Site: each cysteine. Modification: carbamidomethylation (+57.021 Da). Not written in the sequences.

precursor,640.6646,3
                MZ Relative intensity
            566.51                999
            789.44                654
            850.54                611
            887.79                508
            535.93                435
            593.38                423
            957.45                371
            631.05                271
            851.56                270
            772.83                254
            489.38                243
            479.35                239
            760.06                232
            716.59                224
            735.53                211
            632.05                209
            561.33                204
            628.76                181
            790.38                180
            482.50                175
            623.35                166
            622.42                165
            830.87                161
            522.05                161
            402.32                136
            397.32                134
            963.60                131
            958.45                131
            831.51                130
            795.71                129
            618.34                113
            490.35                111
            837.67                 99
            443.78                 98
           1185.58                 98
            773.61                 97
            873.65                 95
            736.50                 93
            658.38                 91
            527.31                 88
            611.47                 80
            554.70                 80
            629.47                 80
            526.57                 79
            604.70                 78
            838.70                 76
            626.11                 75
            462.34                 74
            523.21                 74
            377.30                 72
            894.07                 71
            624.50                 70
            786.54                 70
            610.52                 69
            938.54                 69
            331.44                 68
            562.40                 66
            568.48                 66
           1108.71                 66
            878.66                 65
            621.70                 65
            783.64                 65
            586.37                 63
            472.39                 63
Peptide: DIKGDEMPAIDVFSAAIK
Probability: 99%
Modifications: none
Error: +0.5 ppm
Bonds covered: 11 of 17
Ion assignments: 331.44 y3 | 397.32 b4-NH3 | 402.32 y4 | 443.78 b8^2 | 472.39 y5-NH3 | 479.35 b9^2 | 482.50 y9^2 | 489.38 y5 | 535.93 b10^2 | 566.51 y11^2 | 593.38 b11^2 | 618.34 y6-H2O | 658.38 b6 | 716.59 b13^2 | 735.53 y7 | 736.50 y7 iso1 | 760.06 b14^2 | 786.54 b15-H2O^2 | 789.44 b7 | 790.38 b7 iso1 | 795.71 b15^2 | 830.87 b16^2 | 837.67 y16-H2O^2 | 850.54 y8 | 851.56 y8 iso1 | 878.66 b17-H2O^2 | 887.79 b17^2 | 894.07 y17-H2O^2 | 957.45 b9 | 958.45 b9 iso1 | 963.60 y9 | 1185.58 b11

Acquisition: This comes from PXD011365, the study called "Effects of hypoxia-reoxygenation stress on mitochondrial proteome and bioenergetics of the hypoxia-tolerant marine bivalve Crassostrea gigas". The material is from Magallana gigas. Sample details: material: gill mitochondria; extract: phosphoprotein-enriched mitochondrial proteins. The peptides come from proteins digested with trypsin. MS2 resolution: low (0.5 m/z tolerance).